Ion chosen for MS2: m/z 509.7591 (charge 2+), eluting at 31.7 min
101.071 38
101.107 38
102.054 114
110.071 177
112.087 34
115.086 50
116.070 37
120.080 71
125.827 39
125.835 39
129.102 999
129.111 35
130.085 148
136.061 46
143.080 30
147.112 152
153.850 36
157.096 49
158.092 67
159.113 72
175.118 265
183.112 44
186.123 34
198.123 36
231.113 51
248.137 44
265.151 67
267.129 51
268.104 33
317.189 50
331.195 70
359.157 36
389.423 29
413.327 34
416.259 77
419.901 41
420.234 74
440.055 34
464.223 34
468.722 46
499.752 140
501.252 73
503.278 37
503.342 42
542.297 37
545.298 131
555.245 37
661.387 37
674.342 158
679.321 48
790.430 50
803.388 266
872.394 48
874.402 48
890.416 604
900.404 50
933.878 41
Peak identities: 175.12 is y1 +R; 317.19 is y3 +AA; 416.26 is y4 +V; 545.30 is y5 +E; 674.34 is y6 +E; 803.39 is y7 +E; 890.42 is y8 +S; 158.09 is y1-NH3; 198.12 is b2-H2O; 101.11 is a1; 501.25 is prec-NH3(2+); 102.05 is Imm-E; 112.09 is Imm-R-NH3; 129.11 is Imm-R
Peptide candidates:
- KSEEEVAAR (prob. 99%)
Elemental formula: C41H71N13O17
Calculated mass: 1017.5091 Da
Precursor error: -5.3 ppm
Matched intensity: 37%
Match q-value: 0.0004
Source protein: Lactotransferrin (LTF, P02788)
Neutral mass: 1017.504 Da
Residues the ladder does not order: none

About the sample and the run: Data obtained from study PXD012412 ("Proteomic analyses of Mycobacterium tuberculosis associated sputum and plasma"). Organisms in this study: Mycobacterium tuberculosis and Homo sapiens. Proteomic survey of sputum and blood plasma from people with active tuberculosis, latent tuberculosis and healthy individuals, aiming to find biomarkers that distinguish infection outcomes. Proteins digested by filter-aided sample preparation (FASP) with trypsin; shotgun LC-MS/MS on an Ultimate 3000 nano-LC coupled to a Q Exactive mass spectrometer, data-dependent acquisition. Conditions of this sample: extract: FASP tryptic digest. Enzyme used for proteolysis: trypsin. The instrument was Q Exactive, and the fragmentation method was HCD.